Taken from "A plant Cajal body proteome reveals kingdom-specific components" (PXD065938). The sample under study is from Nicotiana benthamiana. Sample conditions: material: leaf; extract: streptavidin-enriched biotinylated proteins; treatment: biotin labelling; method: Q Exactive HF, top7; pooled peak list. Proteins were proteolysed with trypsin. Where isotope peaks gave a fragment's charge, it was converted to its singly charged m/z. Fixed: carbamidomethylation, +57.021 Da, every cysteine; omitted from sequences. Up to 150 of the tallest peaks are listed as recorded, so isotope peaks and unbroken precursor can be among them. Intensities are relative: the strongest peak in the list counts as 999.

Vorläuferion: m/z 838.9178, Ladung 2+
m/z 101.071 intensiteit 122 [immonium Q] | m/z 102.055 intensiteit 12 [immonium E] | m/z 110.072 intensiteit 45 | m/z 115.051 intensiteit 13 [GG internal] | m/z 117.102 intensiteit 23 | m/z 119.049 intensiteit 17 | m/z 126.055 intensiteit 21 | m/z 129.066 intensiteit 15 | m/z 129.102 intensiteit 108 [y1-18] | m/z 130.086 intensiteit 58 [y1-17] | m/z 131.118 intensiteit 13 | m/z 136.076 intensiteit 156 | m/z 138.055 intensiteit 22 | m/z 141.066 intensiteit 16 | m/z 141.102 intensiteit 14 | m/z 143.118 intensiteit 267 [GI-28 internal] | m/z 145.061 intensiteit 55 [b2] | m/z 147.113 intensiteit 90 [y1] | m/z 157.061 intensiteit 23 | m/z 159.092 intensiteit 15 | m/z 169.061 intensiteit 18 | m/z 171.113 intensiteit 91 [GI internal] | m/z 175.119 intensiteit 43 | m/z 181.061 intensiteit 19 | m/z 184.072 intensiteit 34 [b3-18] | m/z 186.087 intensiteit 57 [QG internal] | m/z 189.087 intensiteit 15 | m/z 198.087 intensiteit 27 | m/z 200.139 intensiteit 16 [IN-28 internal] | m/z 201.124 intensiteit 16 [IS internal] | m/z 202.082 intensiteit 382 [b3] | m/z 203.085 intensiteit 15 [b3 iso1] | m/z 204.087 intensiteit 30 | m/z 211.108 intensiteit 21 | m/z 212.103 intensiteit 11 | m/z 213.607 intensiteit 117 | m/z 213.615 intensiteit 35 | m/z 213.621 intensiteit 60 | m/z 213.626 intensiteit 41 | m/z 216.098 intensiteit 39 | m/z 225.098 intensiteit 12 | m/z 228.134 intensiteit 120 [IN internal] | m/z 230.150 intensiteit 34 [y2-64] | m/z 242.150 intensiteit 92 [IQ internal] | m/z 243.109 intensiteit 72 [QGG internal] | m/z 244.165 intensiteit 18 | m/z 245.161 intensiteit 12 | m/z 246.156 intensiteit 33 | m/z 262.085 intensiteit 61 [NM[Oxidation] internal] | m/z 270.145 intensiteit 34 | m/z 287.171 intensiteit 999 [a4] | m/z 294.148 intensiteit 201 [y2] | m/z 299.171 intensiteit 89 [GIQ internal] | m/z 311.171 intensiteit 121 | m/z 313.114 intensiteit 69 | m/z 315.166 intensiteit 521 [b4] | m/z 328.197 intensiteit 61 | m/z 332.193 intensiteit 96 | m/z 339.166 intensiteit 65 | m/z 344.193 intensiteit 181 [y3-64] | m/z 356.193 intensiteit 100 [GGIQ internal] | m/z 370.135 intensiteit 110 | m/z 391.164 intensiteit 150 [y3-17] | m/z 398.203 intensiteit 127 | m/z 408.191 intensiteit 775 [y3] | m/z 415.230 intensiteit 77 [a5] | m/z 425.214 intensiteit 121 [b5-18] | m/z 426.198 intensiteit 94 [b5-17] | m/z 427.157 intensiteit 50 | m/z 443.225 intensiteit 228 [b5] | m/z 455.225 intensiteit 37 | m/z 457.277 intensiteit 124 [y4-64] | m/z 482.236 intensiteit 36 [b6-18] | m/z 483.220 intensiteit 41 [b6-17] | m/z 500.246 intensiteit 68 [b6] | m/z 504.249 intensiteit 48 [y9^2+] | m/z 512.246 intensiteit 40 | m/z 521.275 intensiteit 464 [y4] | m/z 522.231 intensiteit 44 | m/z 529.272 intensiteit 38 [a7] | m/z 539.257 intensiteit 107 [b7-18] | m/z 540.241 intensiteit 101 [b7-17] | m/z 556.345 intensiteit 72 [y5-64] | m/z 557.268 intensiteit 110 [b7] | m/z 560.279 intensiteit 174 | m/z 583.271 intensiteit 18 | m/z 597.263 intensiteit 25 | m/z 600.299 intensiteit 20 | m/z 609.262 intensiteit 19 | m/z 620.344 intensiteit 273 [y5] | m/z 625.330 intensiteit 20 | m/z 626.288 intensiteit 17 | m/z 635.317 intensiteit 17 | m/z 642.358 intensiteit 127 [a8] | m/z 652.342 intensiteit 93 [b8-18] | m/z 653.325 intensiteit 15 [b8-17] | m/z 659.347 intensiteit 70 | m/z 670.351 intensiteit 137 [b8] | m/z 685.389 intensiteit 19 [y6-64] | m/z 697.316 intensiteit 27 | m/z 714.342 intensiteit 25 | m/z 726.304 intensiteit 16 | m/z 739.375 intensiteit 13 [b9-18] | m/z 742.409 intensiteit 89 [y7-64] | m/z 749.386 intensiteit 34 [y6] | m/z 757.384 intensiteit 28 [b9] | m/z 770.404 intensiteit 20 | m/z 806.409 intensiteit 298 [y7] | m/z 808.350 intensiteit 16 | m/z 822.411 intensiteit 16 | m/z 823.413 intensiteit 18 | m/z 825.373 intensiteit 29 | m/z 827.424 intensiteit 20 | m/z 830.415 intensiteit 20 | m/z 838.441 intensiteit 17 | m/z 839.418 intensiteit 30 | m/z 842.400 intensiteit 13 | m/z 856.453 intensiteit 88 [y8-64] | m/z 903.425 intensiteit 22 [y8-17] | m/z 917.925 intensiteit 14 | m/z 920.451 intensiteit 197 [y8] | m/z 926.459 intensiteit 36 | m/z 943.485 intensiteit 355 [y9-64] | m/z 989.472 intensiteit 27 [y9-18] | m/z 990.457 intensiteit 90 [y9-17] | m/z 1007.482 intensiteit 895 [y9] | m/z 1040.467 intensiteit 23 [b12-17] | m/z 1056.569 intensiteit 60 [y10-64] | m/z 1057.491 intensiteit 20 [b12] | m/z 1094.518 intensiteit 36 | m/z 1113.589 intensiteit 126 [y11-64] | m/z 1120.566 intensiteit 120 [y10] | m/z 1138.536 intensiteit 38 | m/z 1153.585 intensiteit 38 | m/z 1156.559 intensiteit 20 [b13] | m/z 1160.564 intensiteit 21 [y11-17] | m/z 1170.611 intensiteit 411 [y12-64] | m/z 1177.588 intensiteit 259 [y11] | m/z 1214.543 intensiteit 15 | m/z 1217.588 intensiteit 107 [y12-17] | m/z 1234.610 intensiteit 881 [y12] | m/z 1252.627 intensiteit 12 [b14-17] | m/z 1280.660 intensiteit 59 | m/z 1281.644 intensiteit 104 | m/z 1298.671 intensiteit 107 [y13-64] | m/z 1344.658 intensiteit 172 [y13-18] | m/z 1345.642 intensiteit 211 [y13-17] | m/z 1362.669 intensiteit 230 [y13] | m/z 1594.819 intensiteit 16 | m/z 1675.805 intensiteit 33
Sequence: SGGIQGGISNGEVINM[Oxidation]K - 99%
Theoretical neutral mass: 1675.8199 Da
Error: +0.7 ppm
Backbone bonds with an ion: 15 of 16
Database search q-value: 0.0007
Neutral mass: 1675.821 Da